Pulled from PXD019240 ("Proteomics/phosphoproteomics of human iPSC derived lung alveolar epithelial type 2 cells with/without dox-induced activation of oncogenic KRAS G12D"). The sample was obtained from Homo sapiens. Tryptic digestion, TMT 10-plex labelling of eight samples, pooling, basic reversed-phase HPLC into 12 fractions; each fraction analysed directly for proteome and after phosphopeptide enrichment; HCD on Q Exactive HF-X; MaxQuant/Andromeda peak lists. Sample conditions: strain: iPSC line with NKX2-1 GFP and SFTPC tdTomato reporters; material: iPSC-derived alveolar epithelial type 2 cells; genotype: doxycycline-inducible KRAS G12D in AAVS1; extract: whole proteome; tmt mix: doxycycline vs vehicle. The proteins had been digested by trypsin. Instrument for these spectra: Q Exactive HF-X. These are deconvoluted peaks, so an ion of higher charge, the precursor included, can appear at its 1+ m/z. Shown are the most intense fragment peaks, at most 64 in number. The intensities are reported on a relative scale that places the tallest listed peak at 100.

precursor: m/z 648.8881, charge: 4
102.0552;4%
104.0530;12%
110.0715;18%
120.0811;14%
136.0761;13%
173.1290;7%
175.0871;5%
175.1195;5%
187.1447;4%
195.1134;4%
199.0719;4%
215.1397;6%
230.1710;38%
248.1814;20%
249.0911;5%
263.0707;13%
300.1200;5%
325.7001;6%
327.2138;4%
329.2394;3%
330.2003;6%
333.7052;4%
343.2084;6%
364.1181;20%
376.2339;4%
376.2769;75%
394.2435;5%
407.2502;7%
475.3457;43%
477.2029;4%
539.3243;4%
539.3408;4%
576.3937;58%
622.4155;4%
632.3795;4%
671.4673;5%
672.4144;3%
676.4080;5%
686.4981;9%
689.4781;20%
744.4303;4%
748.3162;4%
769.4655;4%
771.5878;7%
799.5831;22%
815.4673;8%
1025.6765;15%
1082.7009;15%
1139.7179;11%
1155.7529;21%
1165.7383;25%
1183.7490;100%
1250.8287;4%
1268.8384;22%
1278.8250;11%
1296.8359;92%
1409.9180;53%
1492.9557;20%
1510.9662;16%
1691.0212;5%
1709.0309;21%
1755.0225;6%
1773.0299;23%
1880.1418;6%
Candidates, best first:
  (tmt)-VK(tmt)IPEGTILTM(ox)DMLTVK(tmt), probability 0.75
  (tmt)-VK(tmt)IPEGTILTMDM(ox)LTVK(tmt), probability 0.20
The peaks do not settle the modification site.
Species: Homo sapiens
Fragment assignments (top candidate): {"1183.75": "b7", "1296.84": "b8", "376.28": "y1", "576.39": "y3", "1409.92": "b9", "475.35": "y2", "230.17": "whole tag", "1165.74": "b7-H2O", "1773.03": "b12", "799.58": "b3", "1268.84": "a8", "1709.03": "b12-CH4SO", "1155.75": "a7", "689.48": "y4", "364.12": "internal TM(ox)D", "1492.96": "b10-H2O", "1510.97": "b10", "1025.68": "b5", "1082.70": "b6", "263.07": "internal M(ox)D", "104.05": "imm M", "1278.83": "b8-H2O", "686.50": "b2", "771.59": "a3", "215.14": "internal TI", "1755.02": "b12-H2O", "249.09": "internal TM(ox)", "671.47": "y4-H2O", "477.20": "internal LTM(ox)D", "102.06": "imm E", "187.14": "internal TI-CO", "329.24": "b1"}